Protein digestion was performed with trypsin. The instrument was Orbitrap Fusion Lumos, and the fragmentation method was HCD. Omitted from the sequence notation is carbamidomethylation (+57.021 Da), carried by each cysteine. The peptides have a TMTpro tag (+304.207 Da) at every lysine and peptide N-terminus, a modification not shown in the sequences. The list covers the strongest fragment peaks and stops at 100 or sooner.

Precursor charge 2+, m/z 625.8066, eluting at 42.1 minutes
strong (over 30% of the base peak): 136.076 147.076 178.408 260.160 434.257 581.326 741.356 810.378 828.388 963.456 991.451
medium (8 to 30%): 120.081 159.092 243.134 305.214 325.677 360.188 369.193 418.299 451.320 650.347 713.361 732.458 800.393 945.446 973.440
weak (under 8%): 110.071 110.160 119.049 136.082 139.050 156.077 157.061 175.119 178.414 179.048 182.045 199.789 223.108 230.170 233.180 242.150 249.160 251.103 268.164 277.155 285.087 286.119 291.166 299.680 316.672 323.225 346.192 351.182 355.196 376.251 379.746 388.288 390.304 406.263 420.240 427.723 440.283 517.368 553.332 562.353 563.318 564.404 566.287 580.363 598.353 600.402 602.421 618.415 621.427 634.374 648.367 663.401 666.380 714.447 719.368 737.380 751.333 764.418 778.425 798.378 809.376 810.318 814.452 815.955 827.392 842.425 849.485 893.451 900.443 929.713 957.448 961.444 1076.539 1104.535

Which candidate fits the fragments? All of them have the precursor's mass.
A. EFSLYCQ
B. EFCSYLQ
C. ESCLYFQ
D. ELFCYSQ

Option B, EFCSYLQ. b and y ions matched in the spectrum: 4 for A, 8 for B, 4 for C and 3 for D.

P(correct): 98%
Matched peaks: y1 (147.08); y2 (260.16); b1 (434.26); b2 (581.33); b3 (741.36); b4 (828.39); b5 (991.45); b6 (1104.54); y2-H2O (242.15); y2-NH3 (243.13); b2-H2O (563.32); b4-H2O (810.38); b5-H2O (973.44); a1 (406.26); a2 (553.33); a3 (713.36); a4 (800.39); a5 (963.46); a6 (1076.54); internal-SY-CO (223.11); internal-YL-CO (249.16); internal-SY (251.10); internal-YL (277.16); Imm-F (120.08); Imm-Y (136.08); tag ion (305.21)